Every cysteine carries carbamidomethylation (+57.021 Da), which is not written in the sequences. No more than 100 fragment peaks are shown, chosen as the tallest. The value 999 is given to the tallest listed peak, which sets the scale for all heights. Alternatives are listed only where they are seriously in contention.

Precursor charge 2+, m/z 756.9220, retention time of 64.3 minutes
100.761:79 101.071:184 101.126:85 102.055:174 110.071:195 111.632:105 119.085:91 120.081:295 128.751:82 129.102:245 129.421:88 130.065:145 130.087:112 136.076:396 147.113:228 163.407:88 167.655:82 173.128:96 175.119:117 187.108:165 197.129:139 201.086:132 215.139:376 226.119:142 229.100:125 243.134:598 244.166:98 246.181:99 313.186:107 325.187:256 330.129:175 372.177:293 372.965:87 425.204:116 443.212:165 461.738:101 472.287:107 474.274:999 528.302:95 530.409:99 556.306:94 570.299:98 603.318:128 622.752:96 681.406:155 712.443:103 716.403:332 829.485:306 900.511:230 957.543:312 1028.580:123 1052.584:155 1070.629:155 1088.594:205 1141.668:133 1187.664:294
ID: LEEALQILEPMVK (prob. 0.99)
Modified residues: none
Elemental formula: C68H117N15O21S
Bonds covered: 10 of 12
Source protein: Possible oxidoreductase (Rv1855c, P95159)
Location: 138-150
Neutral mass: 1511.829 Da
Order not shown by the fragments: L1-E2, P10-M11
Annotated peaks: 474.274 (y4) | 243.134 (b2) | 215.139 (a2) | 716.403 (y6) | 957.543 (y8) | 829.485 (y7) | 372.177 (b3) | 129.102 (y1-18) | 147.113 (y1) | 101.071 (imm(Q)) | 330.129 (internal-EEA) | 102.055 (imm(E)) | 443.212 (b4) | 1070.629 (y9) | 1141.668 (y10) | 201.086 (internal-EA) | 603.318 (y5) | 229.100 (internal-PM) | 425.204 (b4-18) | 130.087 (y1-17) | 313.186 (internal-ALQ) | 246.181 (y2)

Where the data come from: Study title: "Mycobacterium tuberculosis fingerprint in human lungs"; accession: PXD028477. The study's record names Homo sapiens and Mycobacterium tuberculosis H37Rv. The peptides come from proteins digested with trypsin. Instrument for these spectra: Q Exactive HF-X.